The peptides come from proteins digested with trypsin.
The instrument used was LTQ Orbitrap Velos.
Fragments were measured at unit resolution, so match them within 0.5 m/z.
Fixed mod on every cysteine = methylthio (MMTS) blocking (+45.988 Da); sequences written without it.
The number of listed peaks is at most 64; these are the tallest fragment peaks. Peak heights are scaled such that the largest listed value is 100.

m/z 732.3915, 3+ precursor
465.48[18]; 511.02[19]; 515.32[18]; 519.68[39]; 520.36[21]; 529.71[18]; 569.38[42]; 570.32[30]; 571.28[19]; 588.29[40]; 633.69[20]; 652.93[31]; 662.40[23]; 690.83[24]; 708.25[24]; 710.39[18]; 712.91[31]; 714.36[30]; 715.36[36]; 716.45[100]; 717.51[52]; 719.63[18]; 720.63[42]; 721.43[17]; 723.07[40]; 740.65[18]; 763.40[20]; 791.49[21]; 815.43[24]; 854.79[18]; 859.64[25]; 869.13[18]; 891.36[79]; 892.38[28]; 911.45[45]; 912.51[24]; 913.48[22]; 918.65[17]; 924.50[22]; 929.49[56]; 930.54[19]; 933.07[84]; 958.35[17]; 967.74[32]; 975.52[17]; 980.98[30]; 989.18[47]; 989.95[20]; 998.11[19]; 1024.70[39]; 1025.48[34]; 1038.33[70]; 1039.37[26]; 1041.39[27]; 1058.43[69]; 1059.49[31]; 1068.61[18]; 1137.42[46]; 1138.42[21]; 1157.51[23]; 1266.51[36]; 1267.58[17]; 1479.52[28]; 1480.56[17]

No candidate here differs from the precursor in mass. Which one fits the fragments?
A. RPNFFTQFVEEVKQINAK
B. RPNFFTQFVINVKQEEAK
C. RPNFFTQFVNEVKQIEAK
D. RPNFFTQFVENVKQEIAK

RPNFFTQFVENVKQEIAK, labeled D.

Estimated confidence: 0.99
Peak identities: 588.29 [y5]; 716.45 [y6]; 815.43 [y7]; 929.49 [y8]; 465.48 [y8 2+]; 1058.43 [y9]; 529.71 [y9 2+]; 1157.51 [y10]; 652.93 [y11 2+]; 515.32 [b4]; 662.40 [b5]; 763.40 [b6]; 891.36 [b7]; 1038.33 [b8]; 519.68 [b8 2+]; 1137.42 [b9]; 569.38 [b9 2+]; 1266.51 [b10]; 633.69 [b10 2+]; 690.83 [b11 2+]; 1479.52 [b12]; 740.65 [b12 2+]; 933.07 [b15 2+]; 989.18 [b16 2+]; 1024.70 [b17 2+]; 717.51 [y6 13C]; 892.38 [b7 13C]; 930.54 [y8 13C]; 1039.37 [b8 13C]; 1059.49 [y9 13C]; 1138.42 [b9 13C]; 1267.58 [b10 13C]; 1480.56 [b12 13C]